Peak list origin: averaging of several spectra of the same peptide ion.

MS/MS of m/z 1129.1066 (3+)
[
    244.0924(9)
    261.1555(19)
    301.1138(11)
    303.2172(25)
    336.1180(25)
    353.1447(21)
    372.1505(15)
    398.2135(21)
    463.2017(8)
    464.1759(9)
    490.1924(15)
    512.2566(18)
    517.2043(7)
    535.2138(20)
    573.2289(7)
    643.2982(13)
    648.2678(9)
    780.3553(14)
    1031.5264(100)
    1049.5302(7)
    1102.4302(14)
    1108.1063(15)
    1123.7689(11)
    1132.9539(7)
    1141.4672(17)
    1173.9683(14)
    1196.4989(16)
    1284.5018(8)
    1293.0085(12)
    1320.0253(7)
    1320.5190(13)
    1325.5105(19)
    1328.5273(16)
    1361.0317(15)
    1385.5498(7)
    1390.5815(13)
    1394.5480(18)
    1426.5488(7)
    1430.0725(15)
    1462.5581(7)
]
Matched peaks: 336.1180 b3, 398.2135 y4, 535.2138 b5, 261.1555 y3, 512.2566 y5, 1196.4989 y11, 372.1505 internal GDQA, 780.3553 y7, 1390.5815 y13, 643.2982 y6, 301.1138 internal GDQ, 464.1759 b4, 517.2043 b5-H2O
Interpretation: YGDQAMAGMDHSQMM[Oxidation]GHMGHGNMNHMNHGGK
Posterior probability: 20%
Competing matches: YGDQAMAGMDHSQM[Oxidation]MGHMGHGNMNHMNHGGK - 20%; YGDQAMAGM[Oxidation]DHSQMMGHMGHGNMNHMNHGGK - 20%; YGDQAMAGMDHSQMMGHM[Oxidation]GHGNMNHMNHGGK - 15%; anything else - 25%
The site of the modification is ambiguous.

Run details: Taxon: Escherichia coli. Ion dissociation was performed by HCD.